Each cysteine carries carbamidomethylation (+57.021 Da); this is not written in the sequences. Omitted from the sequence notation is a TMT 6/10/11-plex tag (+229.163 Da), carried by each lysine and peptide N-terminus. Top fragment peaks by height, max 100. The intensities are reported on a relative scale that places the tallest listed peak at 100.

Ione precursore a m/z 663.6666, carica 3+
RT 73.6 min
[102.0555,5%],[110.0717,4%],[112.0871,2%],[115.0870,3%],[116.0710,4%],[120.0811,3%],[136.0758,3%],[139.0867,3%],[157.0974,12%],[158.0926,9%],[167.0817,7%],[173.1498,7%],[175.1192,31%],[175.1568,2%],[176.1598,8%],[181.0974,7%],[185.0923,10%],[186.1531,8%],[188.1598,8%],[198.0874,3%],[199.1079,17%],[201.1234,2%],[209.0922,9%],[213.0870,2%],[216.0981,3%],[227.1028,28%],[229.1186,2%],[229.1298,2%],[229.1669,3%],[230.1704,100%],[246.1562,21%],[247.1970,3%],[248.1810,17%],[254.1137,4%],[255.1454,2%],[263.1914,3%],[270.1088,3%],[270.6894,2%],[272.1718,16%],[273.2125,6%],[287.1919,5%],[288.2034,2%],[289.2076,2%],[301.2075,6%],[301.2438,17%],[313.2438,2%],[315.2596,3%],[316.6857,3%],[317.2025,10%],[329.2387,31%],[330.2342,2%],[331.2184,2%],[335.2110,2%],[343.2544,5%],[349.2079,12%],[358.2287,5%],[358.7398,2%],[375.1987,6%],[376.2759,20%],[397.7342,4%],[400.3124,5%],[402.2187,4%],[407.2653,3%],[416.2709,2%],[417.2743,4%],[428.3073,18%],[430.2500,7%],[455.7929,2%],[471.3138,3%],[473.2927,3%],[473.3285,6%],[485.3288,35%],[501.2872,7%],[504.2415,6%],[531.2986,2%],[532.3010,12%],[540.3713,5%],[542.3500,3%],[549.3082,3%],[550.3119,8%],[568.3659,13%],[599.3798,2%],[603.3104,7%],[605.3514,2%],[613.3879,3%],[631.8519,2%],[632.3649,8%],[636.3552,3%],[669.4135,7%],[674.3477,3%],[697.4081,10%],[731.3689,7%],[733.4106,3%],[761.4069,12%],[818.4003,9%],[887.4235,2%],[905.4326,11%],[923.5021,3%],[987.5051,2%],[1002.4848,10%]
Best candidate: VVGM[+15.9949]EPEPSSGAVEEAR
Match probability: 0.99
PTMs: oxidation on M4; Chemical formula: C80[13C]4H138N21[15N]O31S; Precursor mass error: +2.8 ppm; Matched intensity: 50%; Backbone bonds with an ion: 15 of 16; Residues the ladder does not order: P6-E7
Fragment matches: 175.1192: y1, 246.1562: y2, 375.1987: y3, 504.2415: y4, 603.3104: y5, 674.3477: y6, 731.3689: y7, 818.4003: y8, 905.4326: y9, 1002.4848: y10, 329.2387: b1, 428.3073: b2, 485.3288: b3, 632.3649: b4, 761.4069: b5, 987.5051: b7, 158.0926: y1-NH3, 229.1298: y2-NH3, 887.4235: y9-H2O, 568.3659: b4-CH4SO, 697.4081: b5-CH4SO, 923.5021: b7-CH4SO, 301.2438: a1, 400.3124: a2, 733.4106: a5, 198.0874: internal-SGA-H2O, 216.0981: internal-SGA, 102.0555: immonium E, 112.0871: immonium R-NH3, 230.1704: tag ion

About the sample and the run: The material is from Emiliania huxleyi. Digest: trypsin. Instrument: Q Exactive HF (fragmentation by HCD).